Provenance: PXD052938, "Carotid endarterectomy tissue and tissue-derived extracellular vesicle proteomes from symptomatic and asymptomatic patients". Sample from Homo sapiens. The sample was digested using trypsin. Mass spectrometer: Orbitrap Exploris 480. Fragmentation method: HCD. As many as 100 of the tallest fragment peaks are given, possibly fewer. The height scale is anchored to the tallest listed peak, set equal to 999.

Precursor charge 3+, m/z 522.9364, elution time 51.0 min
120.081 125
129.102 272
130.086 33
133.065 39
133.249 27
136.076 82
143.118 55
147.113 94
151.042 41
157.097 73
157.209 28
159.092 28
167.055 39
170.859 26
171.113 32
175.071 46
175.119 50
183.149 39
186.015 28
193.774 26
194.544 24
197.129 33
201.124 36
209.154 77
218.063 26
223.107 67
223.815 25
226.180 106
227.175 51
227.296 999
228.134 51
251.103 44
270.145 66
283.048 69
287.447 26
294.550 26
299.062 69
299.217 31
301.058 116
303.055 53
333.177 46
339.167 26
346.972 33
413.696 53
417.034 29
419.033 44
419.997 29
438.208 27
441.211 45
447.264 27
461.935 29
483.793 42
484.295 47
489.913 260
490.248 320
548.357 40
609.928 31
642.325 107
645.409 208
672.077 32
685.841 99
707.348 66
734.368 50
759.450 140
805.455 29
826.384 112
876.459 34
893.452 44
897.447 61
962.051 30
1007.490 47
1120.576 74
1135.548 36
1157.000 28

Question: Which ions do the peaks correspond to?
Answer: y(1)+ +K at 147.113; y(3)+ +GE at 333.177; y(7)+ at 893.452; y(8)+ +N at 1007.490; y(9)+ +L at 1120.576; y(10)++ +Y at 642.325; y(11)++ +S at 685.841; y(12)++ +P at 734.368; y(12)+++ at 489.913; b(2)+ +VP at 197.129; y(1)-H2O+ at 129.102; y(1)-NH3+ at 130.086; immonium F at 120.081; immonium Y at 136.076; y(12)+++ 13C at 490.248

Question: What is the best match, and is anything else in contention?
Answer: VPSYLNYHFLGEK
Estimated confidence: firm, 99%